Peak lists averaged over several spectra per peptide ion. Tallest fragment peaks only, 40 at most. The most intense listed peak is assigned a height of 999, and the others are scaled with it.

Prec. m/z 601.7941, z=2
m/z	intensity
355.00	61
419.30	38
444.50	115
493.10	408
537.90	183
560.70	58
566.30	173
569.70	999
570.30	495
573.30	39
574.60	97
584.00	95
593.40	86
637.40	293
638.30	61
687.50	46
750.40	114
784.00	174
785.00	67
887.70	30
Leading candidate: M[Oxidation]APHIAFPM[Oxidation]R (0.99)
Chemical formula: C53H83N15O13S2; Bond coverage: 4 of 9; Order taken from the database: M1-A2, I5-F7, P8-R10
Fragment matches: 419.30 is y_3, 750.40 is y_6, 887.70 is y_7, 444.50 is y_7 2+, 493.10 is y_8 2+, 566.30 is y_4 or b_5, 637.40 is y_5 or b_6

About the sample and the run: The origin of the sample is Escherichia coli. Fragmentation method: CID. Fragment masses are of low resolution, good to about 0.5 m/z.